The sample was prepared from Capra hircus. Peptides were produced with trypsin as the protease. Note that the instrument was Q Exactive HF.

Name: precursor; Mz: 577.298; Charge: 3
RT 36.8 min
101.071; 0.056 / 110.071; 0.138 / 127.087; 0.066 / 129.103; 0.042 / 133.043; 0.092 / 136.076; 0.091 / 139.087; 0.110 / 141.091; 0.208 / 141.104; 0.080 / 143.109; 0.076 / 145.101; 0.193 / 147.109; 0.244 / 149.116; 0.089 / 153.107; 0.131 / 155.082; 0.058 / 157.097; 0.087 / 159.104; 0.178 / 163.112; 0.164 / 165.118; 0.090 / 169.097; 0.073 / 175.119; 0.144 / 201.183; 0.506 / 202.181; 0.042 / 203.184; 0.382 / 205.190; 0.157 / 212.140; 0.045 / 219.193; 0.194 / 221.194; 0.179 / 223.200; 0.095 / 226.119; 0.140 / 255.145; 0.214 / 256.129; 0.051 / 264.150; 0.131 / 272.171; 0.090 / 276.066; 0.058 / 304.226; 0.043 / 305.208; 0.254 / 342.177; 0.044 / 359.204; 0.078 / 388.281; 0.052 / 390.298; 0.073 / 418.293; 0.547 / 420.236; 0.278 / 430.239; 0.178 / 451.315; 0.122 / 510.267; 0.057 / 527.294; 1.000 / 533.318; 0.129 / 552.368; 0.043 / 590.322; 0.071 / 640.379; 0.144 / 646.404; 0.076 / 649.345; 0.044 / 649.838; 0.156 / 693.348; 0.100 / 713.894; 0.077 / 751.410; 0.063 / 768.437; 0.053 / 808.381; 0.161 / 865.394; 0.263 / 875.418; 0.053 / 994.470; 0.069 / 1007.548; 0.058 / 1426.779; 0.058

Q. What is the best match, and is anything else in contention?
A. [+304.2054]-LC[+57.0215]DDGPQLPASPR
Probability correct: 99%
Alternatives: none close

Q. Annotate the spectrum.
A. 101.071 = imm(Q) | 133.043 = imm(C(cam)) | 175.119 = y(1) | 255.145 = y(2)-NH3 | 256.129 = PAS internal | 264.150 = y(5)^2+ | 272.171 = y(2) | 342.177 = y(3)-NH3 | 359.204 = y(3) | 390.298 = a(1) | 418.293 = b(1) | 430.239 = y(4) | 510.267 = y(5)-NH3 | 527.294 = y(5) | 640.379 = y(6) | 693.348 = b(3) | 751.410 = y(7)-NH3 | 768.437 = y(7) | 808.381 = b(4) | 865.394 = b(5)

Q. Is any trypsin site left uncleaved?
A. No missed sites.

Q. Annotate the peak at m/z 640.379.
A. The ion observed at m/z 640.379 is y(6). It represents the last 6 residues (LPASPR), charge 1+.

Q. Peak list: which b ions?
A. b1, b3, b4 and b5.

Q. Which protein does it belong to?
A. Sorbin and SH3 domain containing 3 (SORBS3, A0A452DQB1), residues 497 to 509; number of other genes with the same peptide: 1.